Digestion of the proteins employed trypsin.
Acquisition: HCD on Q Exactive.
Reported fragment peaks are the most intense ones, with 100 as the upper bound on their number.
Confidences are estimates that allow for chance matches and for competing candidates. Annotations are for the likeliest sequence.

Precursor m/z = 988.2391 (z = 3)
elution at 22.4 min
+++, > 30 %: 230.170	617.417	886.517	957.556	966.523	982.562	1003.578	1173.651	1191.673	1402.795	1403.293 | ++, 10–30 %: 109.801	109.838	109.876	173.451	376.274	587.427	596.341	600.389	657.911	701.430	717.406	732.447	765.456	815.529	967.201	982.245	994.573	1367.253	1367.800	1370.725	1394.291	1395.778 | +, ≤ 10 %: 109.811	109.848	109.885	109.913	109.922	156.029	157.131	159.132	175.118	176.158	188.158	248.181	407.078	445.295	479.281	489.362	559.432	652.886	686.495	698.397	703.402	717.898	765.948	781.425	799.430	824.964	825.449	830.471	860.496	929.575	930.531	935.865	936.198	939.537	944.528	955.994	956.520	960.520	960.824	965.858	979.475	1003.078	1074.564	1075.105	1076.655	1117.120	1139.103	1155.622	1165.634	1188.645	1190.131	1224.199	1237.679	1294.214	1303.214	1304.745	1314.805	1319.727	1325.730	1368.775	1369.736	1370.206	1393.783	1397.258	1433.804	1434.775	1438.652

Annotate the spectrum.
y1 +K(tmt): 376.274
y2 +L: 489.362
y3 +Q: 617.417
y4 +D: 732.447
y5 +Q: 860.496
y6 +P: 957.556
y6^2: 479.281
y7 +K(tmt): 1314.805
y7^2: 657.911
y8^2 +S: 701.430
y9^2 +Q: 765.456
y11^2 +LE: 886.517
y15^2: 1139.103
y16^2 +V: 1188.645
b1 +(tmt)-K(tmt): 587.427
b2 +V: 686.495
b3 +E: 815.529
b4 +N: 929.575
b5 +F: 1076.655
b6 +D: 1191.673
b6^2: 596.341
b7 +L: 1304.745
b7^2: 652.886
b8 +E: 1433.804
b8^2: 717.406
b9^2 +Q: 781.425
b10^2 +S: 824.964
b11^2 +K(tmt): 1003.578
b14^2 +PQD: 1173.651
b15^2 +Q: 1237.679
b16^2 +L: 1294.214
y3-17: 600.389
y6-18: 939.537
b11-18^2: 994.573
a1: 559.432
prec-18^3: 982.245
prec-17^3: 982.562
SK(tmt) internal: 445.295
K(tmt)PQD internal: 698.397
cleaved tag: 230.170

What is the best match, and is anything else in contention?
(tmt)-K(tmt)VENFDLEQSK(tmt)PQDQLK(tmt) (confidence 0.99)

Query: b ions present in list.
b1, b2, b3, b4, b5, b6, b7, b8, b9, b10, b11, b14, b15 and b16.

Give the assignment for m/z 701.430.
The signal at m/z 701.430 corresponds to y8^2, namely the last 8 residues (SKPQDQLK), charge 2+.

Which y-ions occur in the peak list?
y1, y2, y3, y4, y5, y6, y7, y8, y9, y11, y15 and y16.